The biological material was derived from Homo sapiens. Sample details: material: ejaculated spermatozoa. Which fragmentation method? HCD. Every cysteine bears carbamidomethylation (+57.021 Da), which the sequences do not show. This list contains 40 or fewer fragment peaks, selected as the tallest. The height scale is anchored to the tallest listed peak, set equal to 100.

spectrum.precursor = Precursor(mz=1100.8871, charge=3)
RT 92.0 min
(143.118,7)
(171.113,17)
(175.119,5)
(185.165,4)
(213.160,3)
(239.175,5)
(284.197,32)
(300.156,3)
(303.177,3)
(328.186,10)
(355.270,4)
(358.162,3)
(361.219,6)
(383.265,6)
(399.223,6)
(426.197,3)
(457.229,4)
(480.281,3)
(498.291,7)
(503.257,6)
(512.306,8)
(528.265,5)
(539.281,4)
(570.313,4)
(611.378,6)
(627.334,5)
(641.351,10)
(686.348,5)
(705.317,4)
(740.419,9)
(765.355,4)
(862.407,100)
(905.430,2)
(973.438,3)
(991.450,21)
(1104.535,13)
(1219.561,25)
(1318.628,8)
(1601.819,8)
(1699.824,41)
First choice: SVYYNEATGGKYVPRAILVDLEPGTMDSVR
P(correct): 90%
Mods: none
Chemical formula: C146H230N38O47S
Calculated mass: 3299.6496 Da
Precursor error: -3.1 ppm
From protein: Tubulin beta chain (TUBB, P07437)
Species: Homo sapiens
Marked peaks:
y1	175.12
y3	361.22
y7	765.36
y8	862.41
y9	991.45
y10	1104.54
y11	1219.56
y12	1318.63
y9-H2O	973.44
int(LV-CO)	185.17
int(LV)	213.16
int(LVD)	328.19
int(DLE)	358.16
int(VDLE)	457.23